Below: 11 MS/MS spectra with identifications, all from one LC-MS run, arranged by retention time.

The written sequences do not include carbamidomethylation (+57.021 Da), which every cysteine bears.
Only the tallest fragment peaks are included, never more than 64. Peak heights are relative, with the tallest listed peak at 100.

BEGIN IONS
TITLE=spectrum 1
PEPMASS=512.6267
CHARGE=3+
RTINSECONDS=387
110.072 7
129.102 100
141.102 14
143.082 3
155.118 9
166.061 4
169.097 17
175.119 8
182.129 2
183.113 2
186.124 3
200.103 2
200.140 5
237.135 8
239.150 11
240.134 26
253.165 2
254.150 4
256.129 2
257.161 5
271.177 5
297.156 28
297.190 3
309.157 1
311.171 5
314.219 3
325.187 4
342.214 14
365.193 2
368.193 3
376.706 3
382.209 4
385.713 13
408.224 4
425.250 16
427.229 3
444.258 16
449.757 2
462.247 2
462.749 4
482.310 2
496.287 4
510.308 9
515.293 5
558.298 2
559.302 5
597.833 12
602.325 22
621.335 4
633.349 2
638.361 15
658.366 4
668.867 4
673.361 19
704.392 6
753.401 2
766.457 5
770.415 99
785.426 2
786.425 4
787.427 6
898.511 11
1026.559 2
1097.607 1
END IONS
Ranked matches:
  KAAAPAQKPASAPATR (99%)
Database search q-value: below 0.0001
Protein: EfeO-type cupredoxin-like domain-containing protein (MXAN_3421, Q1D6V5)
Location: 53-68
Ions assigned:
| m/z | ion |
|---|---|
| 141.102 | internal AP-CO |
| 143.082 | internal AA |
| 169.097 | internal AP |
| 175.119 | y1 |
| 182.129 | b2-H2O |
| 183.113 | b2-NH3 |
| 200.103 | internal AQ |
| 200.140 | b2 |
| 240.134 | internal AAP |
| 253.165 | b3-H2O |
| 254.150 | b3-NH3 |
| 256.129 | internal PAS |
| 257.161 | internal QK |
| 271.177 | b3 |
| 297.156 | internal PAQ |
| 297.190 | internal KPA |
| 311.171 | b7-NH3++ |
| 314.219 | a4 |
| 325.187 | b4-NH3 |
| 342.214 | b4 |
| 368.193 | internal APAQ |
| 376.706 | y8-H2O++ |
| 385.713 | y8++ |
| 425.250 | internal PAQK |
| 427.229 | y4-NH3 |
| 444.258 | y4 |
| 449.757 | y9++ |
| 482.310 | a6 |
| 510.308 | b6 |
| 515.293 | y5 |
| 597.833 | y12++ |
| 602.325 | y6 |
| 621.335 | b7-NH3 |
| 633.349 | y13++ |
| 638.361 | b7 |
| 668.867 | y14++ |
| 673.361 | y7 |
| 704.392 | y15++ |
| 766.457 | b8 |
| 770.415 | y8 |
| 898.511 | y9 |
| 1026.559 | y10 |
| 1097.607 | y11 |

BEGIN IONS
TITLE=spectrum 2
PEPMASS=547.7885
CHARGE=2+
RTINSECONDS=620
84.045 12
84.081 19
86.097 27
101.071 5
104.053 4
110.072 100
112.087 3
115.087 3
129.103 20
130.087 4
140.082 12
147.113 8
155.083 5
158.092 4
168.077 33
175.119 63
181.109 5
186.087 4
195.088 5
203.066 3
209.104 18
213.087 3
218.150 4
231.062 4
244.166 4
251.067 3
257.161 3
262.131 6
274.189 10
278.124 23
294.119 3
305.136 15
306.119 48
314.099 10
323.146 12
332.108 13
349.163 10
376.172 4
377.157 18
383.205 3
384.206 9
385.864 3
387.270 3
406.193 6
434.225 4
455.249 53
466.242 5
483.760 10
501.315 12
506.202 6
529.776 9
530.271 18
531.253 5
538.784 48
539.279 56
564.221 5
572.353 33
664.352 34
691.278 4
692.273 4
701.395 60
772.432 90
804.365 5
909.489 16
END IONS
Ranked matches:
  QGHAEANIVR (99%)
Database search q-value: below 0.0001
Protein: Inner membrane protein YqiK (MXAN_3571, Q1D6G2)
Location: 489-498
Ions assigned:
| m/z | ion |
|---|---|
| 84.045 | imm E-H2O |
| 86.097 | imm L/I |
| 101.071 | a1 |
| 110.072 | imm H |
| 112.087 | imm R-NH3 |
| 158.092 | a2 |
| 168.077 | b2-H2O |
| 175.119 | y1 |
| 181.109 | internal HA-CO |
| 186.087 | b2 |
| 195.088 | internal GH |
| 209.104 | internal HA |
| 257.161 | y2-NH3 |
| 274.189 | y2 |
| 305.136 | b3-H2O |
| 306.119 | b3-NH3 |
| 323.146 | b3 |
| 376.172 | b4-H2O |
| 377.157 | b4-NH3 |
| 387.270 | y3 |
| 455.249 | y8++ |
| 483.760 | y9++ |
| 501.315 | y4 |
| 506.202 | b5-NH3 |
| 538.784 | precursor-H2O++ |
| 539.279 | precursor-NH3++ |
| 572.353 | y5 |
| 691.278 | b7-NH3 |
| 701.395 | y6 |
| 772.432 | y7 |
| 804.365 | b8-NH3 |
| 909.489 | y8 |

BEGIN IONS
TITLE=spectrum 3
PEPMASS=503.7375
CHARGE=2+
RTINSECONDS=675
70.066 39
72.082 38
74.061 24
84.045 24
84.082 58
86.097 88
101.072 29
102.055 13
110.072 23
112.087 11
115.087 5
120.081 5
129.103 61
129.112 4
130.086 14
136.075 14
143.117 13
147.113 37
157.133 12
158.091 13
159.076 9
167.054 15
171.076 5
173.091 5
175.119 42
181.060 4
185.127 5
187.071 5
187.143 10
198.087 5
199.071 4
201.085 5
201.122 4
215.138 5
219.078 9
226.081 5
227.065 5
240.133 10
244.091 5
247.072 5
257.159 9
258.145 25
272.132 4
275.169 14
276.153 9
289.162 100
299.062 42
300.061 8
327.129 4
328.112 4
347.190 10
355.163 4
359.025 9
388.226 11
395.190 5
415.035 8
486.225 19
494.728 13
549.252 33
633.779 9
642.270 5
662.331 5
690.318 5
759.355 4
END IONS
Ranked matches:
  QDTLSDAEK (99%)
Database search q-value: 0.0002
Protein: Tetratricopeptide repeat protein (MXAN_0032, Q1DGA8)
Location: 11-19
Ions assigned:
| m/z | ion |
|---|---|
| 74.061 | imm T |
| 84.045 | imm E-H2O |
| 84.082 | imm K-NH3 |
| 86.097 | imm L/I |
| 101.072 | a1 |
| 102.055 | imm E |
| 129.103 | y1-H2O |
| 130.086 | y1-NH3 |
| 147.113 | y1 |
| 226.081 | b2-H2O |
| 227.065 | b2-NH3 |
| 244.091 | b2 |
| 258.145 | y2-H2O |
| 276.153 | y2 |
| 327.129 | b3-H2O |
| 328.112 | b3-NH3 |
| 347.190 | y3 |
| 494.728 | precursor-H2O++ |
| 549.252 | y5 |
| 642.270 | b6-H2O |
| 662.331 | y6 |

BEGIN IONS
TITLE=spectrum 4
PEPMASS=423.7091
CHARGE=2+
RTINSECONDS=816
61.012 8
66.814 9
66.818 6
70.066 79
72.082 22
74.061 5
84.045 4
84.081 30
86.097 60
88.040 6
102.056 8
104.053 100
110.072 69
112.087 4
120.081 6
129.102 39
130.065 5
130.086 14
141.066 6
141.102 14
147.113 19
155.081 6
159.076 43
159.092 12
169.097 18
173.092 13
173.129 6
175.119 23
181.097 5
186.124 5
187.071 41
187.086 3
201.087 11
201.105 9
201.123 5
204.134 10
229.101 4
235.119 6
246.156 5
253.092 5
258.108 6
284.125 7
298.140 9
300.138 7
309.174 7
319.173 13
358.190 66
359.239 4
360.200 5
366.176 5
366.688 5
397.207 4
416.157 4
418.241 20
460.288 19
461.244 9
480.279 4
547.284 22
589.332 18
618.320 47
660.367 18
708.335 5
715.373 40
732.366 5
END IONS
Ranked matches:
  MPAEVGSR (99%)
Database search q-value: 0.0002
Protein: Universal stress family protein (MXAN_5113, Q1D256)
Location: 53-60
Ions assigned:
| m/z | ion |
|---|---|
| 70.066 | imm P |
| 72.082 | imm V |
| 84.045 | imm E-H2O |
| 102.056 | imm E |
| 104.053 | imm M |
| 112.087 | imm R-NH3 |
| 141.102 | internal PA-CO |
| 169.097 | internal PA |
| 173.092 | internal AE-CO |
| 175.119 | y1 |
| 201.087 | internal AE |
| 201.105 | a2 |
| 229.101 | b2 |
| 298.140 | internal PAE |
| 300.138 | b3 |
| 319.173 | y3 |
| 358.190 | y7++ |
| 397.207 | internal PAEV |
| 418.241 | y4 |
| 547.284 | y5 |
| 618.320 | y6 |
| 715.373 | y7 |

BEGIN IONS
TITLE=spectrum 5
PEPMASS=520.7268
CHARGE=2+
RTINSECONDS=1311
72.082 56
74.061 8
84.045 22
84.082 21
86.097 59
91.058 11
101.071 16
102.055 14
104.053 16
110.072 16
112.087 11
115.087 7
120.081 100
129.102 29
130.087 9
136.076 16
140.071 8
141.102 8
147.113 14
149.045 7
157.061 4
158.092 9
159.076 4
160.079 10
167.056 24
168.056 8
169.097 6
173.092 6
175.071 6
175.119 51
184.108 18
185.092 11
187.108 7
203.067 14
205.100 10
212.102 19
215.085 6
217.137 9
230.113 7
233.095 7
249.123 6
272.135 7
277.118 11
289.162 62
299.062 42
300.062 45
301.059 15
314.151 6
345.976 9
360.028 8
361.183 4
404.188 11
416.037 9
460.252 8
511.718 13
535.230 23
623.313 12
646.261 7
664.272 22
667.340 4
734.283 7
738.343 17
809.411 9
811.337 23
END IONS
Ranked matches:
  QTFEMDNR (99%)
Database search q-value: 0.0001
Protein: ATPase AAA-type core domain-containing protein (MXAN_2986, Q1D828)
Location: 239-246
Ions assigned:
| m/z | ion |
|---|---|
| 74.061 | imm T |
| 84.045 | imm E-H2O |
| 101.071 | a1 |
| 102.055 | imm E |
| 104.053 | imm M |
| 112.087 | imm R-NH3 |
| 120.081 | imm F |
| 158.092 | y1-NH3 |
| 175.119 | y1 |
| 212.102 | b2-H2O |
| 230.113 | b2 |
| 272.135 | y2-NH3 |
| 289.162 | y2 |
| 404.188 | y3 |
| 511.718 | precursor-H2O++ |
| 535.230 | y4 |
| 646.261 | y5-H2O |
| 664.272 | y5 |
| 734.283 | b6-H2O |
| 811.337 | y6 |

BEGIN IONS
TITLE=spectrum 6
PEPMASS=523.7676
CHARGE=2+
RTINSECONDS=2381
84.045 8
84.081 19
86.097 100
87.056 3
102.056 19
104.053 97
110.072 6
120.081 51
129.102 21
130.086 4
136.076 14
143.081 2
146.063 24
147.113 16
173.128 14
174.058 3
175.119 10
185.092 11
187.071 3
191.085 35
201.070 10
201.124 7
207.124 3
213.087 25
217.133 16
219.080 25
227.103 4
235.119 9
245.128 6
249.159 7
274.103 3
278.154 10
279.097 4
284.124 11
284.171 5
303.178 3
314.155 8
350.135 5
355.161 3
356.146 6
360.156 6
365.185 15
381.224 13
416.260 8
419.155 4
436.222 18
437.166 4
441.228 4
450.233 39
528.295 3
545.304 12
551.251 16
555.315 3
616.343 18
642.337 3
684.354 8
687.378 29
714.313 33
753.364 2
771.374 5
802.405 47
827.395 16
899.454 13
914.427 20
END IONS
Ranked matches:
  FPDAAELQR (99%)
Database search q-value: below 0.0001
Protein: Conserved domain protein (MXAN_6050, Q1CZI8)
Location: 104-112
Ions assigned:
| m/z | ion |
|---|---|
| 84.045 | imm E-H2O |
| 86.097 | imm L/I |
| 102.056 | imm E |
| 120.081 | imm F |
| 175.119 | y1 |
| 217.133 | a2 |
| 245.128 | b2 |
| 284.124 | internal PDA |
| 303.178 | y2 |
| 355.161 | internal PDAA |
| 360.156 | b3 |
| 416.260 | y3 |
| 441.228 | y8-H2O++ |
| 450.233 | y8++ |
| 545.304 | y4 |
| 616.343 | y5 |
| 687.378 | y6 |
| 802.405 | y7 |
| 899.454 | y8 |
Further peaks fit a co-eluting peptide: MSIYDASMK (2+, m/z 523.24): y1 147.113, b2 219.080, y2 278.154, y3 365.185, y4 436.222, y5 551.251, y6 714.313, y7 827.395, y8 914.427

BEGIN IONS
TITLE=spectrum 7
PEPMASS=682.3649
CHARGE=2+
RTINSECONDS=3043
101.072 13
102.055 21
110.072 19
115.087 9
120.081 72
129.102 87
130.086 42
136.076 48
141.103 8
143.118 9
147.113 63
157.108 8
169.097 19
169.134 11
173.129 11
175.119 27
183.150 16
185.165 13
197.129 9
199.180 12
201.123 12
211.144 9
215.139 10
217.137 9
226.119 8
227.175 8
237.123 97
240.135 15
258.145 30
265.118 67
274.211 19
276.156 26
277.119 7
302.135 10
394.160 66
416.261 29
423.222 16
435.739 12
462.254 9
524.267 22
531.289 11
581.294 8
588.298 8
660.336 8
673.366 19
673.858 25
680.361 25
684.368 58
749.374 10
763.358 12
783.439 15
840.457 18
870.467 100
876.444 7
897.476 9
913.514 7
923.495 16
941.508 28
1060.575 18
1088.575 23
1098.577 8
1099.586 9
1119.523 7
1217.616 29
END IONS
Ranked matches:
  RLGELDVGTFEK (99%)
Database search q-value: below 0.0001
Protein: HTH HARE-type domain-containing protein (MXAN_4155, Q1D4U3)
Location: 282-293
Ions assigned:
| m/z | ion |
|---|---|
| 102.055 | imm E |
| 120.081 | imm F |
| 129.102 | y1-H2O |
| 130.086 | y1-NH3 |
| 147.113 | y1 |
| 258.145 | y2-H2O |
| 276.156 | y2 |
| 423.222 | y3 |
| 462.254 | b9-H2O++ |
| 524.267 | y4 |
| 581.294 | y5 |
| 673.366 | precursor-H2O++ |
| 680.361 | y6 |
| 684.368 | b6 |
| 783.439 | b7 |
| 840.457 | b8 |
| 913.514 | a9 |
| 923.495 | b9-H2O |
| 941.508 | b9 |
| 1060.575 | a10 |
| 1088.575 | b10 |
| 1217.616 | b11 |

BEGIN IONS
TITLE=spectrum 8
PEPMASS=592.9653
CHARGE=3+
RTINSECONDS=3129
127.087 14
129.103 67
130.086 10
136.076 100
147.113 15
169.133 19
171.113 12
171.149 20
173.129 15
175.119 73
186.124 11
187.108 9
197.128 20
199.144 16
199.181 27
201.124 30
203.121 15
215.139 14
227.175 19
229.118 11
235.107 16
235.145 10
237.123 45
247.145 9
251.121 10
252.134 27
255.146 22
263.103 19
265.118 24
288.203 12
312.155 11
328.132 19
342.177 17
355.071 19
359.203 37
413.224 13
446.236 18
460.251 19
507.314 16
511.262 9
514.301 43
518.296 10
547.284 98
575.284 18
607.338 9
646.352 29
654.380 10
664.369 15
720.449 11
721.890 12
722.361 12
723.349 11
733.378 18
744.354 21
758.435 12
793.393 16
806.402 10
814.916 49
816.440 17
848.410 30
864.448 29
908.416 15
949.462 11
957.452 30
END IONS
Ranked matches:
  FKELFYTDSVSTPSR (98%)
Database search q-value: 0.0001
Protein: prolyl oligopeptidase (pep, Q1DAS8)
Location: 63-77
Ions assigned:
| m/z | ion |
|---|---|
| 136.076 | imm Y |
| 175.119 | y1 |
| 342.177 | y3-NH3 |
| 359.203 | y3 |
| 460.251 | y4 |
| 518.296 | b4 |
| 547.284 | y5 |
| 646.352 | y6 |
| 733.378 | y7 |
| 806.402 | y14-H2O++ |
| 848.410 | y8 |
| 949.462 | y9 |

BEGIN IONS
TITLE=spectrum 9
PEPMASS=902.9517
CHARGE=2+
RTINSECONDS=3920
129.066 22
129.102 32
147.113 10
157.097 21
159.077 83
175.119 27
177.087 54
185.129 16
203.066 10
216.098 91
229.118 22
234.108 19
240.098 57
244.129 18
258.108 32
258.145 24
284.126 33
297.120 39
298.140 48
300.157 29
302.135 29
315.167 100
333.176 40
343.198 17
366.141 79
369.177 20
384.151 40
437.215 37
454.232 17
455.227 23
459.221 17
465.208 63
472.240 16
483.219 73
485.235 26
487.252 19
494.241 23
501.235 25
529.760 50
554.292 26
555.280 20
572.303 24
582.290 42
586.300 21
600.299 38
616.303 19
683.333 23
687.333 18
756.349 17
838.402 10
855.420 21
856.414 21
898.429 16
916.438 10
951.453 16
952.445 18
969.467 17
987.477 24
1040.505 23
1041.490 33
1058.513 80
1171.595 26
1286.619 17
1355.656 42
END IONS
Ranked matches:
  EQGSVVTNTAAIDSVVGTG (99%)
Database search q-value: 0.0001
Protein: Periplasmic chaperone PpiD (MXAN_2644, Q1D910)
Location: 506-524
Ions assigned:
| m/z | ion |
|---|---|
| 129.102 | internal VG-CO |
| 157.097 | internal VG |
| 159.077 | y2-H2O |
| 177.087 | y2 |
| 185.129 | internal AI |
| 203.066 | internal DS |
| 216.098 | y3-H2O |
| 229.118 | internal ID |
| 234.108 | y3 |
| 240.098 | b2-H2O |
| 244.129 | internal GSV |
| 258.108 | b2 |
| 258.145 | internal VGT |
| 284.126 | internal DSV-H2O |
| 297.120 | b3-H2O |
| 300.157 | internal AID |
| 302.135 | internal DSV |
| 315.167 | y4-H2O |
| 333.176 | y4 |
| 343.198 | internal GSVV |
| 384.151 | b4-H2O |
| 483.219 | b5-H2O |
| 501.235 | b5 |
| 572.303 | a6 |
| 582.290 | b6-H2O |
| 600.299 | b6 |
| 683.333 | b7-H2O |
| 898.429 | b9-H2O |
| 916.438 | b9 |
| 969.467 | b10-H2O |
| 987.477 | b10 |
| 1040.505 | b11-H2O |
| 1041.490 | b11-NH3 |
| 1058.513 | b11 |
| 1171.595 | b12 |
| 1286.619 | b13 |
| 1355.656 | b14-H2O |

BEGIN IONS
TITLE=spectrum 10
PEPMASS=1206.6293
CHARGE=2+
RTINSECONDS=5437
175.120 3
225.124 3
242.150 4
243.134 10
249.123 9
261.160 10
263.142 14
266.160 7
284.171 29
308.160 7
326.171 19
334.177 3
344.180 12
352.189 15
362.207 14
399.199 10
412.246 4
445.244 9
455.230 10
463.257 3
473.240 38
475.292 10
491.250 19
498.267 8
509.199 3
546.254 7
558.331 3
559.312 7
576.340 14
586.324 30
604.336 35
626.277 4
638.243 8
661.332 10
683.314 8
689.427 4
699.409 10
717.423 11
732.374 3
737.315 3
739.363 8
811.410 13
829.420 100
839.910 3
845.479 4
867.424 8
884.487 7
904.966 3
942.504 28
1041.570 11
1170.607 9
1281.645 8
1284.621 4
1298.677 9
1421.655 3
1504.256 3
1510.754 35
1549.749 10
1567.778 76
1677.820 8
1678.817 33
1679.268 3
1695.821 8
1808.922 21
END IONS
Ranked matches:
  ELTFLLQGPDQEVLPAYVDHK (99%)
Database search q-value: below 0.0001
Protein: Uncharacterized protein (MXAN_4211, Q1D4N7)
Location: 189-209
Ions assigned:
| m/z | ion |
|---|---|
| 225.124 | b2-H2O |
| 242.150 | internal LQ |
| 243.134 | b2 |
| 249.123 | internal TF |
| 261.160 | internal FL |
| 266.160 | y2-H2O |
| 284.171 | y2 |
| 326.171 | b3-H2O |
| 334.177 | internal AYV |
| 344.180 | b3 |
| 362.207 | internal LTF |
| 399.199 | y3 |
| 445.244 | internal LPAY |
| 463.257 | a4 |
| 473.240 | b4-H2O |
| 475.292 | internal LTFL |
| 491.250 | b4 |
| 498.267 | y4 |
| 546.254 | internal PAYVD |
| 576.340 | a5 |
| 586.324 | b5-H2O |
| 604.336 | b5 |
| 661.332 | y5 |
| 683.314 | internal PAYVDH |
| 689.427 | a6 |
| 699.409 | b6-H2O |
| 717.423 | b6 |
| 732.374 | y6 |
| 811.410 | y7-H2O |
| 829.420 | y7 |
| 839.910 | y15-NH3++ |
| 845.479 | b7 |
| 884.487 | b8-H2O |
| 904.966 | y16++ |
| 942.504 | y8 |
| 1041.570 | y9 |
| 1170.607 | y10 |
| 1281.645 | y11-NH3 |
| 1298.677 | y11 |
| 1510.754 | y13 |
| 1549.749 | y14-H2O |
| 1567.778 | y14 |
| 1677.820 | y15-H2O |
| 1678.817 | y15-NH3 |
| 1695.821 | y15 |
| 1808.922 | y16 |

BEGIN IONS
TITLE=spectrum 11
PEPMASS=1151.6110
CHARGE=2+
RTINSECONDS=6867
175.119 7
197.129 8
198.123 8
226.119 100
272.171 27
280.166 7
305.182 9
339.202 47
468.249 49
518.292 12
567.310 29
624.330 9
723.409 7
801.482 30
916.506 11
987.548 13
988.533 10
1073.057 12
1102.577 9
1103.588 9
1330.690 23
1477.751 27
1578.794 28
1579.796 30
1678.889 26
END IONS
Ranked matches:
  APGELRVMTFNIQSGARGLER (90%)
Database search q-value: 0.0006
Protein: Endonuclease/exonuclease/phosphatase family protein (MXAN_6651, Q1CXV5)
Location: 37-57
Ions assigned:
| m/z | ion |
|---|---|
| 175.119 | y1 |
| 198.123 | a3 |
| 226.119 | b3 |
| 468.249 | b5 |
| 723.409 | b7 |
| 1102.577 | b10 |
| 1103.588 | b10 M+1 |
| 1330.690 | y12-NH3 |
| 1579.796 | y14 |
| 1678.889 | y15 |

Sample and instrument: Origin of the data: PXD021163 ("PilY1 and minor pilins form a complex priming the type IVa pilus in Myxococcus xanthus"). The sample is from Myxococcus xanthus DK 1622. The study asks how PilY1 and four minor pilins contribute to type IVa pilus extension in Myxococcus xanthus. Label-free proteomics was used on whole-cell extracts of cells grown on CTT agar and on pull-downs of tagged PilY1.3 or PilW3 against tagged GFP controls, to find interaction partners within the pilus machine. Conditions of this sample: strain: DK1622 derivative. Proteolysis: trypsin. Recorded on Q Exactive.